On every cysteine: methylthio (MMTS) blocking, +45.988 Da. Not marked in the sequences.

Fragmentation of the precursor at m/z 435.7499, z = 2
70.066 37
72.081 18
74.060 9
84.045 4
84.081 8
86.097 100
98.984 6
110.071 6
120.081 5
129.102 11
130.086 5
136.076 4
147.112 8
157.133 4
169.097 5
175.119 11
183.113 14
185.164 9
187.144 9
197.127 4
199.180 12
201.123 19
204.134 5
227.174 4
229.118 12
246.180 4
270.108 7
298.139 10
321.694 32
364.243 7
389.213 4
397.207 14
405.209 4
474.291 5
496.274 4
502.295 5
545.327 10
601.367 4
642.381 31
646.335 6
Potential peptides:
1. LDPAEVVK | 99%
Elemental formula: C39H67N9O13
Explained intensity: 71%
Measured neutral mass: 869.485 Da
Order not fixed by the main ion series: L1-D2, E5-V6
Fragment matches: Imm-P 70.066, Imm-V 72.081, Imm-E-H2O 84.045, Imm-K-NH3 84.081, Imm-L/I 86.097, y1-H2O 129.102, y1-NH3 130.086, y1 147.112, int PA 169.097, a2 201.123, b2 229.118, y2 246.180, int PAE 298.139, y6++ 321.694, b4 397.207, y4 474.291, int PAEVV 496.274, y5 545.327, y6 642.381

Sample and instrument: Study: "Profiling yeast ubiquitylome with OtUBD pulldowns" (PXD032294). Taxon: Saccharomyces cerevisiae. Sample conditions: material: whole cell lysate, affinity pulldown eluate; medium: YPD; time: mid-exponential phase. Protein cleavage by trypsin. Analysis was carried out on Q Exactive.